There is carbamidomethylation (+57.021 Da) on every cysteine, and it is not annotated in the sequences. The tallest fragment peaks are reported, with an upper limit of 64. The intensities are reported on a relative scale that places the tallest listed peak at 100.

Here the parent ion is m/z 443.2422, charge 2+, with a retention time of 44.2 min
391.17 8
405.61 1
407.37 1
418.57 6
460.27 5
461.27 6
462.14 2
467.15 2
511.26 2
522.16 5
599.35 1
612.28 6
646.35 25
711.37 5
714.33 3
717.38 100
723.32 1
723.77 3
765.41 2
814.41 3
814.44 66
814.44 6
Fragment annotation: 460.27 -> y3 | 612.28 -> b5 | 646.35 -> y4 | 711.37 -> b6 | 717.38 -> y5 | 814.44 -> y6
Proposed peptide: APAWWVR
Estimated confidence: 0.99
Monoisotopic mass: 884.4657 Da | Precursor error: +4.7 ppm | Share of listed intensity explained: 80% | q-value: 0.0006 | From protein: Uncharacterized protein (CHLRE_02g077200v5, A0A2K3E093) | Residues: 146-152 | Measured neutral mass: 884.470 Da

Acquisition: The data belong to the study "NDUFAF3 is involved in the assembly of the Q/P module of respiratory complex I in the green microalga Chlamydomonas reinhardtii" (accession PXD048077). Derived from Chlamydomonas reinhardtii. Sample details: material: purified mitochondria; extract: immunoprecipitation eluate. The digesting enzyme was trypsin. Acquired on Q Exactive.